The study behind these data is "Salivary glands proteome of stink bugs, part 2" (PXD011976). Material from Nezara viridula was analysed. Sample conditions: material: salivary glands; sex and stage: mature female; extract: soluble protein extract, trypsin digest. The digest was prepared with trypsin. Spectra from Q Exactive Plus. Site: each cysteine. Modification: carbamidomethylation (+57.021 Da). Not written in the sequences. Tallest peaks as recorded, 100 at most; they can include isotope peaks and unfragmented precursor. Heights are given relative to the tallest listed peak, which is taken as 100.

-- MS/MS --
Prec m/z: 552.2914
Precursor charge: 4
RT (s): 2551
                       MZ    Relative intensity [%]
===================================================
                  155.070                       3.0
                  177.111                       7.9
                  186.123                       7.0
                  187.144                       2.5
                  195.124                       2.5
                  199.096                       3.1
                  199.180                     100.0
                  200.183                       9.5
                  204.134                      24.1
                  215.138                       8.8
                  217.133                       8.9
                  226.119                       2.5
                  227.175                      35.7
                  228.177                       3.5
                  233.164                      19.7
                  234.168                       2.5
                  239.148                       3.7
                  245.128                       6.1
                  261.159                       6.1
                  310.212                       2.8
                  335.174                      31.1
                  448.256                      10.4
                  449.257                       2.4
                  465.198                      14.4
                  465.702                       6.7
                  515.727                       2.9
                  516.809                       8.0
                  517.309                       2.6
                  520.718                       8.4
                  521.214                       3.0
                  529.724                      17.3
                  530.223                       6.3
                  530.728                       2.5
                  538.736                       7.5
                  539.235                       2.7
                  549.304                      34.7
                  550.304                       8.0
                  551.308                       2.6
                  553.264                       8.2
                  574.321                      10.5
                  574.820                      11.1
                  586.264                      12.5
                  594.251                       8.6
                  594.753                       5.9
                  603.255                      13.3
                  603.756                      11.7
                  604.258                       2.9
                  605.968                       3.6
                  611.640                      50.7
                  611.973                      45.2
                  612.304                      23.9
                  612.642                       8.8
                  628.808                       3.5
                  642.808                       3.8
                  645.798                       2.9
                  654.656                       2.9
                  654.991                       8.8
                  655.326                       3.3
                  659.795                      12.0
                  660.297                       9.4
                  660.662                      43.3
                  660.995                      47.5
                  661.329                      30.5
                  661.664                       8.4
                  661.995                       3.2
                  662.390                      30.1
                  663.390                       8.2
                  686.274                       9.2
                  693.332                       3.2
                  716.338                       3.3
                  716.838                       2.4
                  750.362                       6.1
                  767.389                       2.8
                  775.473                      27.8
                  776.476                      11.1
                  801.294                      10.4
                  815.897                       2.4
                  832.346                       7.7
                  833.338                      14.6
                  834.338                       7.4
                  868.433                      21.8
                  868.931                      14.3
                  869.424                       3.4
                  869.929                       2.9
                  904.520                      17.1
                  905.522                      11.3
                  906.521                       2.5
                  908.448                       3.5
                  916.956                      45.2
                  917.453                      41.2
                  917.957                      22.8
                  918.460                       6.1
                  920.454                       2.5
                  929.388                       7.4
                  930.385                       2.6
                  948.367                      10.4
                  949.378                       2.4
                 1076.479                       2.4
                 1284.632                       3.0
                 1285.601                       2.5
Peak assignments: y2 = 204.134, y3 = 335.174, y4 = 448.256, y5 = 549.304, y6 = 662.390, y7 = 775.473, y8 = 904.520, y9++ = 516.809, y10++ = 574.321, y15++ = 868.433, y16++ = 916.956, y16+++ = 611.640, y17+++ = 660.662, b2 = 227.175, b12++ = 716.338, y2-H2O = 186.123, y16-NH3++ = 908.448, b11-H2O = 1284.632, b11-NH3 = 1285.601, b11-H2O++ = 642.808, a2 = 199.180, IT-CO internal = 187.144, IT internal = 215.138, FP-CO internal = 217.133, IF-CO internal = 233.164, FP internal = 245.128, IF internal = 261.159, PSDRDD internal = 686.274, a2 isotope = 200.183, b2 isotope = 228.177, IF-CO internal isotope = 234.168, y4 isotope = 449.257, y9++ isotope = 517.309, y5 isotope = 550.304, y5 2nd isotope = 551.308, y10++ isotope = 574.820, y16+++ isotope = 611.973, y16+++ 2nd isotope = 612.304, y16+++ 3rd isotope = 612.642, y17+++ isotope = 660.995, y17+++ 2nd isotope = 661.329, y17+++ 3rd isotope = 661.664, y6 isotope = 663.390, b12++ isotope = 716.838, y7 isotope = 776.476, y15++ isotope = 868.931, y8 isotope = 905.522, y8 2nd isotope = 906.521, y16++ isotope = 917.453, y16++ 2nd isotope = 917.957, y16++ 3rd isotope = 918.460
Best hit: IIFPSDRDDDKELITIMGK
Conf.: 99%
Molecular formula: C97H160N24O32S; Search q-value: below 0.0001; Protein match: K Homology domain-containing protein (NEZAVI_LOCUS5212, A0A9P0H3T1); Protein positions: 731-749; Species: Nezara viridula; Order not fixed by the main ion series: S5-D9, G18-K19